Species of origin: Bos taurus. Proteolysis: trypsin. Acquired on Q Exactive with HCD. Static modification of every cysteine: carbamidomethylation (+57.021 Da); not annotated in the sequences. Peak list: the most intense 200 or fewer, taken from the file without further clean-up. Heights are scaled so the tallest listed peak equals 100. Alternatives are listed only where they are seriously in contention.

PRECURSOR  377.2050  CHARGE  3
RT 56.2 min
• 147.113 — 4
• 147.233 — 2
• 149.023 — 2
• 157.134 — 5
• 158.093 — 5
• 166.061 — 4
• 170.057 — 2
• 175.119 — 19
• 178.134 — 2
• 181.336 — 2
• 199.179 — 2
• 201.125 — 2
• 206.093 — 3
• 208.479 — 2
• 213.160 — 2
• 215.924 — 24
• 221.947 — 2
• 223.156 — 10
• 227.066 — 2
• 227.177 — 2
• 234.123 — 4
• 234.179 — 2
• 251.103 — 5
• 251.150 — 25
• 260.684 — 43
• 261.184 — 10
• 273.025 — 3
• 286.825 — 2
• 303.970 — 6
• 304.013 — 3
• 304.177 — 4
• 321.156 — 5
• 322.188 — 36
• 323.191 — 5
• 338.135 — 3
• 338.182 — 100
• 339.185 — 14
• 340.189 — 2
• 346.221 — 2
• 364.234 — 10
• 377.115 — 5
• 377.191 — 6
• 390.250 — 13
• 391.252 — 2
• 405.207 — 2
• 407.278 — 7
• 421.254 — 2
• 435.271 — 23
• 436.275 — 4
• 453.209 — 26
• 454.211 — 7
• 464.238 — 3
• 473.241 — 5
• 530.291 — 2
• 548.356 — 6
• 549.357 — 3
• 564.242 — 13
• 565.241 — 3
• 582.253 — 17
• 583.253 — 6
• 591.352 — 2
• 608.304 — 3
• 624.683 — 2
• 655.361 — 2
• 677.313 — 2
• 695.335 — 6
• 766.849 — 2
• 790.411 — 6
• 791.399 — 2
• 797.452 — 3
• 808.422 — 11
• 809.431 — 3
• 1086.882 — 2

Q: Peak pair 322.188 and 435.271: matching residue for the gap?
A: The match is leucine or isoleucine (L/I): gap 113.083, residue mass 113.084.

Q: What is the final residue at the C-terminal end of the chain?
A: R, arginine.

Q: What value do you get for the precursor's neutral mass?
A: A neutral mass of 1128.593 Da follows from (m/z − 1.00728) × 3.

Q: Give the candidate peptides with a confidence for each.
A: ALHLLEDYR
Estimated confidence: secure, 99%

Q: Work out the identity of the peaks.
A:
a2+: 157.134
y1-NH3+: 158.093
y1+: 175.119
LL-CO internal: 199.179
LH-CO internal: 223.156
LL internal: 227.177
LH internal: 251.150
b3-H2O+: 304.177
y2-NH3+: 321.156
b3+: 322.188
b3+ isotope: 323.191
y2+: 338.182
y2+ isotope: 339.185
y2+ 2nd isotope: 340.189
LHL internal: 364.234
a4+: 407.278
b4+: 435.271
b4+ isotope: 436.275
y3+: 453.209
y3+ isotope: 454.211
y7-H2O++: 464.238
y7++: 473.241
b5+: 548.356
b5+ isotope: 549.357
y4-H2O+: 564.242
y4-H2O+ isotope: 565.241
y4+: 582.253
y4+ isotope: 583.253
y5+: 695.335
y6-H2O+: 790.411
y6-NH3+: 791.399
y6+: 808.422
y6+ isotope: 809.431